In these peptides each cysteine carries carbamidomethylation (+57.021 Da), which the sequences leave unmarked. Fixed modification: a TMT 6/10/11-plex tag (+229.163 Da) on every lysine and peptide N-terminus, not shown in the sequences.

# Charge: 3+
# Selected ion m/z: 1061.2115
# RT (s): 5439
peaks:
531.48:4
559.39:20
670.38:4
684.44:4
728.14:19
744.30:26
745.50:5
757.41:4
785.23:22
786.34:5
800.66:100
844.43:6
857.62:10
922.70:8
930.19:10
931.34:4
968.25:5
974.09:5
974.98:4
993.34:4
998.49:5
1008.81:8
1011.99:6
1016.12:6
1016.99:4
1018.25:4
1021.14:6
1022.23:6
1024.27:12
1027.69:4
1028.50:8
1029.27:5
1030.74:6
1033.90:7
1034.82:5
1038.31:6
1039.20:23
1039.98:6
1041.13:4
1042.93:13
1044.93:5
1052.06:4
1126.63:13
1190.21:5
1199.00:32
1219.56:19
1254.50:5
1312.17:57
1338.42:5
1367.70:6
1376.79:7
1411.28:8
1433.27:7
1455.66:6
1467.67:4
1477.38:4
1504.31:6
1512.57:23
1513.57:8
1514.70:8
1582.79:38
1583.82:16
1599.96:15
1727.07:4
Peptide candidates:
1. SLEPEPQQSLEDGSPAKGEPSQAWR 99%
Modifications: only the fixed ones
Molecular formula: C132[13C]8H219N35[15N]2O47
Calculated mass: 3180.6093 Da
Precursor mass error: +1.1 ppm
Bond coverage: 12 of 24
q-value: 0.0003
Order taken from the database: P4-E5, P6-L10, G13-S14, P15-K17, G18-E19, P20-A23
Ion assignments:
744.30 → y6
930.19 → y8 +GE
1455.66 → y11 +PAK
1599.96 → y13 +GS
800.66 → y13^2
857.62 → y14^2 +D
922.70 → y15^2 +E
1199.00 → y20^2
1376.79 → y23^2 +EPE
1433.27 → y24^2 +L
559.39 → b3 +SLE
785.23 → b5 +PE
1467.67 → b11
1582.79 → b12 +D
1126.63 → b17^2
1219.56 → b19^2 +GE
1411.28 → b23^2
1504.31 → b24^2 +W
745.50 → y6 iso1
786.34 → b5 iso1
931.34 → y8 iso1
1583.82 → b12 iso1

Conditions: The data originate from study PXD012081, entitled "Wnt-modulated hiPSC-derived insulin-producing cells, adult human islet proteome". organism=Homo sapiens. Digestion protease: trypsin. The measurements used Orbitrap Fusion as the mass spectrometer and CID for fragmentation. Expect fragment mass errors of up to 0.5 m/z.